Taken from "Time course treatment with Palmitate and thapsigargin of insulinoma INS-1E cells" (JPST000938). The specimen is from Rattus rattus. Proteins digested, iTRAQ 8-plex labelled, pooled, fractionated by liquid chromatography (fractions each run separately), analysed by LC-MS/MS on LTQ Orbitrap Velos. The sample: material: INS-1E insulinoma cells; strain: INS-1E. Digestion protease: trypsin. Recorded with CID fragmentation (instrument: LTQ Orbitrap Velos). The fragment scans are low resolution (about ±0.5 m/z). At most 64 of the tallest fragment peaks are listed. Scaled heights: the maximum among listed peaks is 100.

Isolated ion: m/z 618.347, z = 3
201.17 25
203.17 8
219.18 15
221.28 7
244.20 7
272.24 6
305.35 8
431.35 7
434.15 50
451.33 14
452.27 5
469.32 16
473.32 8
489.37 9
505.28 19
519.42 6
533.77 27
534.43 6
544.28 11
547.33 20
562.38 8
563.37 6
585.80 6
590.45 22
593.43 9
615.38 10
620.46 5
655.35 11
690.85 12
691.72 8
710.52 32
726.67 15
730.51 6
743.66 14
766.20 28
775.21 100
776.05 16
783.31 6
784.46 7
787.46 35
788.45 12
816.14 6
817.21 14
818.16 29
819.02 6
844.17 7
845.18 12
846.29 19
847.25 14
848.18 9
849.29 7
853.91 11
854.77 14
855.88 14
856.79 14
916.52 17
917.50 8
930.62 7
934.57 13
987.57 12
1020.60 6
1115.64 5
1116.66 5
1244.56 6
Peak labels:
272.24	y2-NH3
434.15	b1 or b2++
469.32	b3++
473.32	y4
533.77	b4++
544.28	y5
562.38	b5++
615.38	y6
655.35	b7++
690.85	b8++
710.52	y11++
726.67	b9++
730.51	y7
783.31	b10++
787.46	y8
788.45	y8 isotope
916.52	y9
917.50	y9 isotope
987.57	y10
Likeliest peptide: (itraq8)-EK(itraq8)AEGDAAALNR
P(correct): 0.99
Mods: an iTRAQ 8-plex tag on the N-terminus and an iTRAQ 8-plex tag on K2
Molecular formula: C64[13C]14H133N23[15N]2O26
Matched intensity: 34%
Cleavages seen: 10 of 11
Precursor neutral mass: 1852.019 Da